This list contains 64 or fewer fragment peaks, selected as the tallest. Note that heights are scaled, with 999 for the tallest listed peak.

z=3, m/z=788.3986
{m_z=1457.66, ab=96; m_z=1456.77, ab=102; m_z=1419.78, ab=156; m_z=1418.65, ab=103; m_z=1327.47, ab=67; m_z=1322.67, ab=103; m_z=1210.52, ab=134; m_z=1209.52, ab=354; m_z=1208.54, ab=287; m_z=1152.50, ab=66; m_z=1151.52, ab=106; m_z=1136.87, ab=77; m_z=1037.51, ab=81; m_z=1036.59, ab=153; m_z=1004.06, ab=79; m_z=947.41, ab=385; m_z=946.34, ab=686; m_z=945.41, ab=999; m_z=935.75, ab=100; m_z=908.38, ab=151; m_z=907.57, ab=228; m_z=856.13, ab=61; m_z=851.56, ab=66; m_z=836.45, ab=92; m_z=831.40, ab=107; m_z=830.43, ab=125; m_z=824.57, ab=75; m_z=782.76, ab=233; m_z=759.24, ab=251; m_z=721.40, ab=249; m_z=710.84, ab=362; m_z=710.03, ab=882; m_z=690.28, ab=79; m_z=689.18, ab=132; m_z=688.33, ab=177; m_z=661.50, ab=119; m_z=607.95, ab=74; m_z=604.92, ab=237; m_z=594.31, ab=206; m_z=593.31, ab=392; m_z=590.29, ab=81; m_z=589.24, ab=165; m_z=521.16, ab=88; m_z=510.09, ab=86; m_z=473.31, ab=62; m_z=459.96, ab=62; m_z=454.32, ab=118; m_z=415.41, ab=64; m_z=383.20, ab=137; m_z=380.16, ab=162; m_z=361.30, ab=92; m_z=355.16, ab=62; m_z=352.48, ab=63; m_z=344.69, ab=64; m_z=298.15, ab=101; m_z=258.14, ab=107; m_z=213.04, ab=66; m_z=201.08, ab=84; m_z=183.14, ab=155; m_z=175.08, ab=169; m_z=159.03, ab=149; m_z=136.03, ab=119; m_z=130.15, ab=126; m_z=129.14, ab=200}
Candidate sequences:
1) RMATEVAADPLGDEWKGYVVR	0.99
Modified residues: none | Theoretical neutral mass: 2362.1740 Da | Share of listed intensity explained: 65% | Protein match: Small ribosomal subunit protein eS6 (rps6, P39017) | Protein positions: 31-51 | Measured neutral mass: 2362.174 Da | Residues whose order the peaks leave open: R1-E5, G17-V20
Identified fragments: 129.14 (a1); 136.03 (immonium Y); 159.03 (immonium W); 175.08 (y1); 344.69 (b6^2); 355.16 (y3-H2O); 361.30 (y6^2); 380.16 (b7^2); 454.32 (y7^2); 473.31 (b9^2); 589.24 (b5); 590.29 (b5 M+1); 593.31 (y5); 594.31 (y5 M+1); 604.92 (y10^2); 661.50 (y11^2); 688.33 (b6); 710.03 (y12^2); 721.40 (y6); 782.76 (prec-H2O^3); 830.43 (b8); 907.57 (y7); 908.38 (y7 M+1); 945.41 (b9); 946.34 (b9 M+1); 1036.59 (y8 or b19-H2O^2); 1151.52 (y9); 1152.50 (y9 M+1); 1208.54 (y10); 1327.47 (b13); 1418.65 (y12); 1456.77 (b14); 1457.66 (b14 M+1)

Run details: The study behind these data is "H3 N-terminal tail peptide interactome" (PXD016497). Sample species: Xenopus laevis. Peptides were produced with trypsin as the protease. Data were collected with HCD fragmentation on Orbitrap Fusion. Fragment masses are of low resolution, good to about 0.5 m/z.